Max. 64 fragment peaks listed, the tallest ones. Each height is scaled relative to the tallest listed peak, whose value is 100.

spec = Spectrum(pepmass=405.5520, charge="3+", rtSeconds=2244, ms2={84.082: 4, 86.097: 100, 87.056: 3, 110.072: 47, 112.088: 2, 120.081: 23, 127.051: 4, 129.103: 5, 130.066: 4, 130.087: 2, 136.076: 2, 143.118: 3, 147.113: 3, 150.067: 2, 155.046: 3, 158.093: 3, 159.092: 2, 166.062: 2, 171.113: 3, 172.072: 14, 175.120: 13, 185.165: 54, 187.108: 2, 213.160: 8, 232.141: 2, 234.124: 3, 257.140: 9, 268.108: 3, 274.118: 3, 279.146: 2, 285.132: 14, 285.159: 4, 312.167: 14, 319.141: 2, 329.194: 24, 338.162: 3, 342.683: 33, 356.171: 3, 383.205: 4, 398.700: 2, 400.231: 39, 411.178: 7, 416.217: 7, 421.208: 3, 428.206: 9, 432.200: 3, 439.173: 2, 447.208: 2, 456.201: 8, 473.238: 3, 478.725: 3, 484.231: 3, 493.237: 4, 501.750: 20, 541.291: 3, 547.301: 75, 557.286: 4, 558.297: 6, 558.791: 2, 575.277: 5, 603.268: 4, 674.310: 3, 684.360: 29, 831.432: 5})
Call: VIGNFHFAPGR, 99%
Modified residues: none | Formula: C57H83N17O13 | Calculated monoisotopic mass: 1213.6356 Da | Error: -1.2 ppm | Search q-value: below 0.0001 | Species: Gibberella zeae | Residues the ladder does not order: none
Matched peaks:
m/z 86.097: immonium L/I
m/z 87.056: immonium N
m/z 110.072: immonium H
m/z 112.088: immonium R-NH3
m/z 120.081: immonium F
m/z 143.118: int(IG-CO)
m/z 158.093: y1-NH3
m/z 171.113: int(IG)
m/z 172.072: int(GN)
m/z 175.120: y1
m/z 185.165: a2
m/z 213.160: b2
m/z 232.141: y2
m/z 285.159: int(IGN)
m/z 312.167: y3-NH3
m/z 319.141: int(GNF)
m/z 329.194: y3
m/z 342.683: y6++
m/z 356.171: int(HFA)
m/z 383.205: y4-NH3
m/z 400.231: y4
m/z 416.217: y7++
m/z 456.201: int(GNFH)
m/z 473.238: y8++
m/z 493.237: y9-NH3++
m/z 501.750: y9++
m/z 547.301: y5
m/z 558.297: y10++
m/z 684.360: y6
m/z 831.432: y7

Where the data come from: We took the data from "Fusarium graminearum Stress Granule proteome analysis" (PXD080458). Taxonomy: Fusarium graminearum. Sample details: extract: stress granule-enriched fraction. Proteins were proteolysed with trypsin. Instrument used: Q Exactive.